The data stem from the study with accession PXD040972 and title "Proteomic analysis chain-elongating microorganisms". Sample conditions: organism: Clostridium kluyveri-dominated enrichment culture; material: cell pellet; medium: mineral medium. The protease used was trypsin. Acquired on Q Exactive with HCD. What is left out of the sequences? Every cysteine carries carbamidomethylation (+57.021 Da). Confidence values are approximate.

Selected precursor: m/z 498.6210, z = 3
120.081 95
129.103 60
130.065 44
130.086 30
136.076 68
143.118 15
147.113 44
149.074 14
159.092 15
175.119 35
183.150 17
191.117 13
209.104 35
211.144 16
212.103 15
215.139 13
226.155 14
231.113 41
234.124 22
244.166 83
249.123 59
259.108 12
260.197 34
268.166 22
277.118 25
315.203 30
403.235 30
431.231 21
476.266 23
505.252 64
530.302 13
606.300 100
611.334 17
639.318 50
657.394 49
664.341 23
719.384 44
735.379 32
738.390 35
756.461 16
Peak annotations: y1 (147.113), y2 (244.166), y3 (315.203), y7 (657.394), y8 (756.461), b2 (209.104), b5 (476.266), b7 (738.390), y1-H2O (129.103), y1-NH3 (130.086), y2-H2O (226.155), int PLG (268.166), int PLGY (431.231), int PLGYV (530.302), Y immonium (136.076)
Ranking:
1. AHPLGYVVGTALAPK, 99%
Elemental formula: C70H112N18O18
Calculated monoisotopic mass: 1492.8402 Da
Intensity explained: 39%
Observed mass: 1492.841 Da